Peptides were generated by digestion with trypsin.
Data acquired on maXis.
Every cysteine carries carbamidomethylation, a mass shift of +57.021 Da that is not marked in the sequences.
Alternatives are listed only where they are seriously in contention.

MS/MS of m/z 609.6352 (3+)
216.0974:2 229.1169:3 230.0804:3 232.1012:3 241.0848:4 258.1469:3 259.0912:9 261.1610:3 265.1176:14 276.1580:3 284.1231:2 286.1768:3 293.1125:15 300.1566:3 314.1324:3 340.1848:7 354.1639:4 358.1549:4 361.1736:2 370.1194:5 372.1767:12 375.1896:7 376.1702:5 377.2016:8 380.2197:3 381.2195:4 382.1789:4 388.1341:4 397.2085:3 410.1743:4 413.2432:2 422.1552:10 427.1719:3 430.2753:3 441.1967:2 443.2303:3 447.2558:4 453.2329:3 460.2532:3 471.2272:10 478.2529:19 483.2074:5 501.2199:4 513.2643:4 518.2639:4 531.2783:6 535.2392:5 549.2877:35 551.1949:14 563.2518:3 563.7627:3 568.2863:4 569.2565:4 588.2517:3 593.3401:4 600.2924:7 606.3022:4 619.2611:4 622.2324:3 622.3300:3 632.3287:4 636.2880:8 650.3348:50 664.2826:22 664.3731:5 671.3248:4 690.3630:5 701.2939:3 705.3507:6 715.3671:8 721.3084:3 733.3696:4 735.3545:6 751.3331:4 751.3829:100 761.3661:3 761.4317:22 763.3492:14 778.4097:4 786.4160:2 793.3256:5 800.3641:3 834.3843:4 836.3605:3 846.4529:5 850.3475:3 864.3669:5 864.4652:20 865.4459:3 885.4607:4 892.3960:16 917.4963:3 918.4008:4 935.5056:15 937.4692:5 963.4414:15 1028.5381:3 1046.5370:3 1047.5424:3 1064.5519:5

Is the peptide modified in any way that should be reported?
No, nothing to report.

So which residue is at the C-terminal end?
Lysine, written K.

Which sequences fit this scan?
YEEELVEAITTATTEK (0.99)

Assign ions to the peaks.
229.12 int VE | 258.15 y2-H2O | 259.09 int EE | 265.12 a2 | 276.16 y2 | 286.18 int AIT | 293.11 b2 | 300.16 int VEA | 354.16 int EEL-H2O | 372.18 int EEL | 375.19 int TTAT | 377.20 y3 | 388.13 int EEE | 422.16 b3 | 478.25 y4 | 501.22 int EEEL | 531.28 y5-H2O | 549.29 y5 | 551.19 b4 | 632.33 y6-H2O | 636.29 a5 | 650.33 y6 | 664.28 b5 | 733.37 y7-H2O | 735.35 a6 | 751.38 y7 | 763.35 b6 | 846.45 y8-H2O | 864.47 y8 | 892.40 b7 | 917.50 y9-H2O | 935.51 y9 | 963.44 b8 | 1046.54 y10-H2O | 1047.54 y10-H2O+i | 1064.55 y10

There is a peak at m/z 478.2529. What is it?
The peak at m/z 478.2529 is assigned to y4, which represents the last 4 residues (TTEK), charge 1+.

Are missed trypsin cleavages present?
None present.

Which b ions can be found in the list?
b2, b3, b4, b5, b6, b7 and b8.